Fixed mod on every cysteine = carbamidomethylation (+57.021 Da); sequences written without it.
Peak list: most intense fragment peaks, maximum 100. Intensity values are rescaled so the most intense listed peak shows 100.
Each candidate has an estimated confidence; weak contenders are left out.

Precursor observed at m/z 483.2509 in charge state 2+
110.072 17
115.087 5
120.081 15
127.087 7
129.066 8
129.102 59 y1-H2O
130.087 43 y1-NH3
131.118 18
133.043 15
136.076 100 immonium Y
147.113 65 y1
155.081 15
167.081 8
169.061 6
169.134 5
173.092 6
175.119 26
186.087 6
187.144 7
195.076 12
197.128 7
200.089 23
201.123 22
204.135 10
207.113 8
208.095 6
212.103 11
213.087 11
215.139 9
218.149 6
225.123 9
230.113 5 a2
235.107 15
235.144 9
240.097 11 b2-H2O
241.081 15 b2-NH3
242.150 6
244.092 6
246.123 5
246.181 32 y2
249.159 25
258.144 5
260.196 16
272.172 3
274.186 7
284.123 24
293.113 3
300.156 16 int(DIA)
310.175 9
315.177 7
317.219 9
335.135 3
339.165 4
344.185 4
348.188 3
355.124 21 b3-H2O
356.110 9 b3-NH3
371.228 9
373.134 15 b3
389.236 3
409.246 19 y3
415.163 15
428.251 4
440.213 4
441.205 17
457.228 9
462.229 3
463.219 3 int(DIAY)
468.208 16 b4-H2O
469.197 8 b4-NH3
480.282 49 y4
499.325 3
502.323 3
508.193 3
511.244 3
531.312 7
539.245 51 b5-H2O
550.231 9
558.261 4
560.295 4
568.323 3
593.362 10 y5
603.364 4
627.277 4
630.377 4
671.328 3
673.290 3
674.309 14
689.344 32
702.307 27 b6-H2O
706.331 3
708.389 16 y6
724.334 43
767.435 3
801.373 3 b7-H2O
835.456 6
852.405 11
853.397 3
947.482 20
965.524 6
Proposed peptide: QEDIAYVK
Chance of being right: 0.99
Modified residues: none
Molecular formula: C43H68N10O15
Theoretical neutral mass: 964.4866 Da
Mass error: +0.7 ppm
Bonds covered: 6 of 7
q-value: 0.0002
Protein's organism: Apis mellifera
Precursor neutral mass: 964.487 Da
Residues the ladder does not order: Q1-E2

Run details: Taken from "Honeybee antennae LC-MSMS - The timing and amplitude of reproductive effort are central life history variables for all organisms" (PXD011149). Organism(s): Apis mellifera. Cleavage enzyme: trypsin. Measurements were performed with Q Exactive as the instrument.